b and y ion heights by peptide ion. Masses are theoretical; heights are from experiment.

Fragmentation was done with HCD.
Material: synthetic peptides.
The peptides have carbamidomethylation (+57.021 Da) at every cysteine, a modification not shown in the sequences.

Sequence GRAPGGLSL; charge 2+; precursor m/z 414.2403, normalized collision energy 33
132.102,74 = y1
214.130,10 = b2
219.134,100 = y2
248.635,4 = b6²⁺
285.167,12 = b3
305.177,6 = b7²⁺
348.693,12 = b8²⁺
439.241,10 = b5
496.263,95 = b6
543.314,1 = y6
609.347,95 = b7
696.379,41 = b8

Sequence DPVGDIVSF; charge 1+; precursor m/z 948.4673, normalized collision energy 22
166.086,1 = y1
213.087,1 = b2
253.118,1 = y2
312.155,5 = b3
352.187,2 = y3
369.177,7 = b4
465.271,1 = y4
484.204,23 = b5
580.298,1 = y5
597.288,77 = b6
637.319,5 = y6
696.356,100 = b7
736.388,2 = y7
783.388,29 = b8
833.440,1 = y8

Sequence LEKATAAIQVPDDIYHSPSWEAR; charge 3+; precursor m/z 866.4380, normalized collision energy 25
175.119,12 = y1
243.134,16 = b2
246.156,19 = y2
371.229,17 = b3
442.266,44 = b4
485.230,9 = y8²⁺
543.314,19 = b5
566.762,10 = y9²⁺
614.351,36 = b6
623.304,11 = y10²⁺
680.818,15 = y11²⁺
685.388,27 = b7
738.331,7 = y12²⁺
745.363,55 = y6
786.857,100 = y13²⁺
798.472,22 = b8
832.395,54 = y7
836.392,45 = y14²⁺
883.460,13 = b16²⁺
900.421,46 = y15²⁺
926.531,15 = b9
926.976,9 = b17²⁺
956.963,50 = y16²⁺
969.454,36 = y8
992.482,58 = y17²⁺
1025.599,30 = b10
1028.000,44 = y18²⁺
1078.524,60 = y19²⁺
1114.043,53 = y20²⁺
1132.517,17 = y9
1176.579,7 = b21²⁺
1178.090,13 = y21²⁺
1572.708,46 = y13

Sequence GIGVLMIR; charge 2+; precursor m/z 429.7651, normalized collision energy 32
171.113,13 = b2
175.119,11 = y1
228.134,12 = b3
266.667,1 = y4²⁺
288.203,3 = y2
327.203,2 = b4
419.243,13 = y3
532.328,45 = y4
631.396,6 = y5
688.417,100 = y6

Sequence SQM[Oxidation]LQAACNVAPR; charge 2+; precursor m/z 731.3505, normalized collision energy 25
175.119,5 = y1
216.098,44 = b2
272.172,96 = y2
343.209,80 = y3
358.679,1 = y6²⁺
363.133,63 = b3
442.277,9 = y4
476.217,30 = b4
493.745,3 = y9²⁺
550.287,1 = y10²⁺
556.320,17 = y5
604.276,23 = b5
623.805,35 = y11²⁺
675.313,23 = b6
687.834,3 = y12²⁺
716.351,44 = y6
746.350,12 = b7
787.388,72 = y7
858.425,100 = y8
906.381,4 = b8
986.484,69 = y9
1020.424,3 = b9
1099.568,42 = y10
1119.492,16 = b10
1190.529,12 = b11
1246.603,19 = y11
1287.582,1 = b12

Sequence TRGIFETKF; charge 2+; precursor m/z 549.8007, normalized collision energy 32
166.086,12 = y1
258.156,5 = b2
294.181,23 = y2
315.178,1 = b3
352.690,2 = b6²⁺
395.229,12 = y3
403.214,2 = b7²⁺
428.262,11 = b4
467.261,6 = b8²⁺
524.271,1 = y4
575.330,24 = b5
671.340,1 = y5
704.373,100 = b6
805.420,80 = b7
841.445,2 = y7
933.515,11 = b8

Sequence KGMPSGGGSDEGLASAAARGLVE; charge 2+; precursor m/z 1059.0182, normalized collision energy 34
148.060,4 = y1
186.124,17 = b2
247.129,8 = y2
317.164,59 = b3
414.217,8 = b4
501.249,15 = b5
573.336,11 = y5
587.264,7 = b13²⁺
615.292,8 = b7
644.373,25 = y6
672.313,8 = b8
715.410,29 = y7
759.345,5 = b9
786.447,27 = y8
850.905,9 = b19²⁺
873.479,65 = y9
874.372,21 = b10
879.415,9 = b20²⁺
900.940,100 = y20²⁺
935.957,17 = b21²⁺
944.516,75 = y10
966.460,14 = y21²⁺
985.492,20 = b22²⁺
1003.415,7 = b11
1057.600,23 = y11
1060.436,6 = b12
1114.621,74 = y12
1173.521,7 = b13
1243.664,60 = y13
1358.691,12 = y14
1445.723,9 = y15
1502.745,5 = y16
1559.766,6 = y17
1616.787,4 = y18

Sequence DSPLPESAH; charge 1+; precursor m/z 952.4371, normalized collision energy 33
156.077,32 = y1
300.119,7 = b3
314.146,31 = y3
413.203,7 = b4
443.188,3 = y4
510.256,1 = b5
540.241,100 = y5
653.325,3 = y6
726.330,2 = b7
750.378,13 = y7
797.368,3 = b8
837.410,10 = y8